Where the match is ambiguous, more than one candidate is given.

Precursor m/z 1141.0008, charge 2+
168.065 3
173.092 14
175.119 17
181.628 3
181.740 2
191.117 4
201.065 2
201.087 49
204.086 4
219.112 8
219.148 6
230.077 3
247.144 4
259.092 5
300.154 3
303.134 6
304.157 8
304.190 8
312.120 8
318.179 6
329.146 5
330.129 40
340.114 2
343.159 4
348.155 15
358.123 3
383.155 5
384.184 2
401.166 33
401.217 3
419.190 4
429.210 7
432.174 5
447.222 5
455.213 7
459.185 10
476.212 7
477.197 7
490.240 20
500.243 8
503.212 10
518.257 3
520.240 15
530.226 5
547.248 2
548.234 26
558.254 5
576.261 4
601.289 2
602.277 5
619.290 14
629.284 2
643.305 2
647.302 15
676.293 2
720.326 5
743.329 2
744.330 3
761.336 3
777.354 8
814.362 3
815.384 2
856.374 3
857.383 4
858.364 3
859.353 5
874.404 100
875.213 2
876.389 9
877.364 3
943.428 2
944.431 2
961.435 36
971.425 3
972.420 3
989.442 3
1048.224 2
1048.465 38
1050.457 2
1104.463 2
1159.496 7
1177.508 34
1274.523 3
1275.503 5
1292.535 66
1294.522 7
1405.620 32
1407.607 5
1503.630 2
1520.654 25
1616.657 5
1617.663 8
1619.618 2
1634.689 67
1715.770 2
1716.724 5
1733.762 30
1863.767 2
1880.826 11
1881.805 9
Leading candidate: AEEAFVNDIDESSPGTEWER
Match probability: 99%
Could also be: none
PTMs: none | Elemental formula: C97H141N25O39 | Calculated monoisotopic mass: 2279.9818 Da | Precursor mass error: +2.3 ppm | Matched intensity: 80% | Bond coverage: 17 of 19 | Neutral mass: 2279.987 Da | Termini: one end was not made by the enzyme | Order not fixed by the main ion series: A1-E2, T16-E17
Fragment assignments: 175.119 y1; 304.157 y2; 490.240 y3; 720.326 y5; 777.354 y6; 874.404 y7; 961.435 y8; 1048.465 y9; 1177.508 y10; 1292.535 y11; 1405.620 y12; 1520.654 y13; 1634.689 y14; 1733.762 y15; 1880.826 y16; 201.087 b2; 330.129 b3; 401.166 b4; 548.234 b5; 647.302 b6; 857.383 y7-NH3; 943.428 y8-H2O; 1159.496 y10-H2O; 1274.523 y11-H2O; 1275.503 y11-NH3; 1503.630 y13-NH3; 1617.663 y14-NH3; 1716.724 y15-NH3; 312.120 b3-H2O; 383.155 b4-H2O; 530.226 b5-H2O; 743.329 b7-H2O; 858.364 b8-H2O; 859.353 b8-NH3; 972.420 b9-NH3; 173.092 a2; 520.240 a5; 191.117 int. AF-CO; 219.112 int. AF; 219.148 int. FV-CO; 230.077 int. ND; 247.144 int. FV; 259.092 int. EE; 318.179 int. AFV; 329.146 int. VND; 343.159 int. NDI; 348.155 int. EAF; 447.222 int. EAFV; 476.212 int. FVND; 477.197 int. EEAF; 944.431 y8-H2O isotope

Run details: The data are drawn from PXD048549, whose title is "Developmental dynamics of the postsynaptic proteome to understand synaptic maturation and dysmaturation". The study's record names Callithrix jacchus and Mus musculus. The sample: health: normal; time: adult; extract: postsynaptic density fraction. The peptides come from proteins digested with trypsin. Mass spectrometer: Q Exactive HF-X. Fragmentation method: HCD.